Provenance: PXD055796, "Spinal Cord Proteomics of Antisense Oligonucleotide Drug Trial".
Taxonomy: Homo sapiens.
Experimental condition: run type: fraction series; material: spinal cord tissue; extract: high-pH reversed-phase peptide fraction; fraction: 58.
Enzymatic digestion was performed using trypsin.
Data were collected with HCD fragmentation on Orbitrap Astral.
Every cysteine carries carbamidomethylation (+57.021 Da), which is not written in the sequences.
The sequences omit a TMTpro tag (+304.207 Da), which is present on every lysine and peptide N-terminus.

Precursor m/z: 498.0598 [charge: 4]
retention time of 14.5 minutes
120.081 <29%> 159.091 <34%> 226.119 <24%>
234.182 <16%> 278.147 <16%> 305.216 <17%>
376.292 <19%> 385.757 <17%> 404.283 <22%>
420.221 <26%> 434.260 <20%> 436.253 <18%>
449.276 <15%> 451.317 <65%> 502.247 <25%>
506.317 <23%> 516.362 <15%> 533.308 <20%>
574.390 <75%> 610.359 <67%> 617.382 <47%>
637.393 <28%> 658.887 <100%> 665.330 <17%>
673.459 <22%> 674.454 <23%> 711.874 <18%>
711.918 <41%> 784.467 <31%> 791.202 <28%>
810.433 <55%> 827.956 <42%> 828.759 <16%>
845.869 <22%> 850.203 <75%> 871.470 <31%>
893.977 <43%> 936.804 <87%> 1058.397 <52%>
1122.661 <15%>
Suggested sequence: VLGVPPPQIFWK
Confidence in the match: confident
Mods: only the fixed ones; Error: -0.4 ppm; Share of listed intensity explained: 44%; Bond coverage: 9 of 11; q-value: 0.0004; From protein: Palladin (PALLD, Q8WX93)
Peaks accounted for: 120.08: imm. F, 159.09: imm. W, 305.22: tag ion, 376.29: a1, 404.28: b1, 420.22: int. PPPQ, 436.25: int. PPQI, 449.28: y4(2+), 451.32: y1, 533.31: int. PPPQI, 574.39: b3, 610.36: y7(2+), 637.39: y2, 658.89: y8(2+), 673.46: b4, 784.47: y3, 1122.66: y6